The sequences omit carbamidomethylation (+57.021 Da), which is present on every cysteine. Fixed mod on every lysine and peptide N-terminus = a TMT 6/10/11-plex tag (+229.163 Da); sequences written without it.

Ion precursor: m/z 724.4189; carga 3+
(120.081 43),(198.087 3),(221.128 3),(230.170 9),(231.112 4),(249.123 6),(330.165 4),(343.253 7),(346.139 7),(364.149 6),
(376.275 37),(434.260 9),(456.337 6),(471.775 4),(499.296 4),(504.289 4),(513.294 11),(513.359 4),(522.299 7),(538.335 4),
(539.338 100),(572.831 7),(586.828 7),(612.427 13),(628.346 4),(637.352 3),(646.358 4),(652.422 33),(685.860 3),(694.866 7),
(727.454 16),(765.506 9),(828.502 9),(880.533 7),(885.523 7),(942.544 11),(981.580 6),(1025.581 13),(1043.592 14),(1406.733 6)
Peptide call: IIGVDTGGTFTDLIYK, very high, 99%
Modifications: only the fixed ones; Chemical formula: C95[13C]8H165N19[15N]2O29; Monoisotopic mass: 2170.2291 Da; Precursor mass error: +2.6 ppm; Bonds covered: 15 of 15; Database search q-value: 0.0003; Precursor neutral mass: 2170.235 Da
Peaks accounted for:
120.081  F immonium
221.128  int(TF-28)
230.170  intact tag
231.112  int(TF-18)
249.123  int(TF)
330.165  int(TDL)
343.253  b1
346.139  int(FTD-18)
364.149  int(FTD)
376.275  y1
456.337  b2
513.359  b3
539.338  y2
612.427  b4
652.422  y3
727.454  b5
765.506  y4
828.502  b6
880.533  y5
885.523  b7
942.544  b8
981.580  y6
1025.581  b9-18
1043.592  b9
1406.733  b12

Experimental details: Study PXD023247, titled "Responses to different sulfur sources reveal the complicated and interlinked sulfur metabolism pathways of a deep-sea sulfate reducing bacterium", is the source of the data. The sample material stems from Oceanidesulfovibrio marinus. The enzyme used for digestion was trypsin. Data were collected with HCD fragmentation on Q Exactive Plus.